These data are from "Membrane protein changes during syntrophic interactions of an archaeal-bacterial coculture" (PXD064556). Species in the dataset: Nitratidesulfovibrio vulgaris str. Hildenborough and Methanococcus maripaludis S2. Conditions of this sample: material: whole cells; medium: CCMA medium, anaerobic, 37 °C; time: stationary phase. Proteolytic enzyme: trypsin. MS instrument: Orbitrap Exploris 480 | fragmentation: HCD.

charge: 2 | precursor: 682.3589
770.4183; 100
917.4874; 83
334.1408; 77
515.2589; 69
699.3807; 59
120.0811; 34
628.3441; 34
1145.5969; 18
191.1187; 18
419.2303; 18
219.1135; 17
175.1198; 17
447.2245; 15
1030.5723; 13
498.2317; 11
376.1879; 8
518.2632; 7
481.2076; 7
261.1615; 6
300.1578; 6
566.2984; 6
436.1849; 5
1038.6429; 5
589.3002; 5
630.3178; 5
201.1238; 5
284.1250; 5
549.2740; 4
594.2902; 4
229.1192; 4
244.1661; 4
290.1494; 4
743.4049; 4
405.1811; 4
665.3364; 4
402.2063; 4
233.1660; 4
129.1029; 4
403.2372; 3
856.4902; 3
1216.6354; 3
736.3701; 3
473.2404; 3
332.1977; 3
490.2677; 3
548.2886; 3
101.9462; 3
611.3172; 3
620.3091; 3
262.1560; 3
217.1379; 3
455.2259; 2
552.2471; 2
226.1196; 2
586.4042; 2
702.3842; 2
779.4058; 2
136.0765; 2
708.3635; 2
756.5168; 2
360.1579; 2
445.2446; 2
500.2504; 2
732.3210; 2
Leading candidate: FADLFAALPQDR, probability 0.99
Elemental formula: C63H94N16O18
Monoisotopic mass: 1362.6932 Da
Cleavages seen: 10 of 11
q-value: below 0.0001
From protein: Cation ABC transporter, periplasmc-binding protein (DVU_1343, Q72CE0)
Location: 224-235
Taxon: Nitratidesulfovibrio vulgaris
Assignments:
| m/z | ion |
|---|---|
| 120.08 | imm. F |
| 175.12 | y1 |
| 191.12 | a2 |
| 201.12 | internal DL-CO |
| 219.11 | b2 |
| 226.12 | internal PQ |
| 229.12 | internal DL |
| 233.17 | internal LF-CO |
| 261.16 | internal LF |
| 290.15 | y2 |
| 300.16 | internal ADL |
| 332.20 | internal LFA |
| 334.14 | b3 |
| 376.19 | internal DLF |
| 403.24 | internal LFAA |
| 419.23 | a4 |
| 447.22 | b4 |
| 498.23 | y4-NH3 |
| 515.26 | y4 |
| 566.30 | a5 |
| 594.29 | b5 |
| 611.32 | y5-NH3 |
| 628.34 | y5 |
| 665.34 | b6 |
| 699.38 | y6 |
| 736.37 | b7 |
| 770.42 | y7 |
| 917.49 | y8 |
| 1030.57 | y9 |
| 1145.60 | y10 |
| 1216.64 | y11 |
Likely co-fragmented peptide: MLETAGEIADGVLINASNPK, charge 3, m/z 681.69; its peaks: y2 244.17, y4 445.24, b7 732.32, y7 743.40, y8 856.49